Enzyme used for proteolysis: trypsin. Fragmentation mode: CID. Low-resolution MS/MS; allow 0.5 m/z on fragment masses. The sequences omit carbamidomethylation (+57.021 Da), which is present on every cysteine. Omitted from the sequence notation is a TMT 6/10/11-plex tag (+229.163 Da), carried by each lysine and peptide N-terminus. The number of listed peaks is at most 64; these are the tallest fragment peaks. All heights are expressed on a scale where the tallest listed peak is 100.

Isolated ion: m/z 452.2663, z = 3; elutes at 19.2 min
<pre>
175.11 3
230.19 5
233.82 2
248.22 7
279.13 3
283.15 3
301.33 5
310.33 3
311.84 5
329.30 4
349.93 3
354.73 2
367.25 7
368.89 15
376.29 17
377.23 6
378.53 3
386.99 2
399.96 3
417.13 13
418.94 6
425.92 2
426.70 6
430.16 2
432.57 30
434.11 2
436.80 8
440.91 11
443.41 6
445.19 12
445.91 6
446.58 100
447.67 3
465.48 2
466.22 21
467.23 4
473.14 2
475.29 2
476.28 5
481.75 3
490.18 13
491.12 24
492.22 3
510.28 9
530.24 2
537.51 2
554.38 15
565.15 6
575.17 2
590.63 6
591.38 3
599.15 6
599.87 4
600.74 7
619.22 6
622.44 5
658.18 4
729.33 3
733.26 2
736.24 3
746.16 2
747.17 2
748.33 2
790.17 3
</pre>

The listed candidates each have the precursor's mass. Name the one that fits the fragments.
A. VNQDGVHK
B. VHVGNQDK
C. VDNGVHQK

VHVGNQDK, choice B.

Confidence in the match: 99%
Peak labels: 368.89 = b5^2, 376.29 = y1, 432.57 = b6^2, 445.19 = y6^2, 446.58 = precursor-18^3, 466.22 = b2, 467.23 = b2 13C, 490.18 = b7^2, 491.12 = y2, 492.22 = y2 13C, 565.15 = b3, 619.22 = y3, 733.26 = y4, 736.24 = b5, 790.17 = y5